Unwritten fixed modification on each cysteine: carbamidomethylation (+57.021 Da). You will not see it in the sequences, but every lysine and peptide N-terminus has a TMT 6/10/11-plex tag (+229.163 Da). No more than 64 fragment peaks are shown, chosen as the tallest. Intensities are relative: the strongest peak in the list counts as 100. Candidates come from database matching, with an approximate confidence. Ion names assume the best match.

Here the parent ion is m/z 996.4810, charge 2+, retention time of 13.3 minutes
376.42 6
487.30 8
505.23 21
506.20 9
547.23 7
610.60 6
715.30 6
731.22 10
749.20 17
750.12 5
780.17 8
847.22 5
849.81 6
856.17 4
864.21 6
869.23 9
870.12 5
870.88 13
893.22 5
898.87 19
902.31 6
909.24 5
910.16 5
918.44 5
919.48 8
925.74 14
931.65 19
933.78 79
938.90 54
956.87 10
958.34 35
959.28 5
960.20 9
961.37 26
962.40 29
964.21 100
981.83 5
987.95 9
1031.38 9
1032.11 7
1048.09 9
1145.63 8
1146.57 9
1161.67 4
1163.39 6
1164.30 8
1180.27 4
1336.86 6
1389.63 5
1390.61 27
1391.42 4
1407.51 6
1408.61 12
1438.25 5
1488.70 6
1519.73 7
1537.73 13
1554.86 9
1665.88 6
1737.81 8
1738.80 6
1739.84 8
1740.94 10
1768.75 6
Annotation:
| m/z | ion |
|---|---|
| 961.37 | b4 |
| 505.23 | y2 |
| 749.20 | y4 |
| 731.22 | y4-H2O |
| 1031.38 | y6 |
| 506.20 | y2 iso1 |
| 1146.57 | y7 |
| 487.30 | y2-H2O |
| 1145.63 | b6-H3PO4 |
| 864.21 | y5 |
| 715.30 | b2 |
| 376.42 | y1 |
| 750.12 | y4 iso1 |
| 1389.63 | b8-H3PO4 |
| 847.22 | y5-NH3 |
Possible peptides:
  QKMDS[Phospho]DEDEK, probability 99%
Modified residues: phosphorylation on S5
Monoisotopic mass: 1990.9527 Da
Mass error: -2.6 ppm
Explained intensity: 19%
Precursor neutral mass: 1990.947 Da
Residues the ladder does not order: Q1-K2, E7-D8

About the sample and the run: Derived from Homo sapiens. Digest: trypsin. Instrument: Orbitrap Fusion Lumos; fragmentation: CID. Fragment m/z values are accurate only to about 0.5.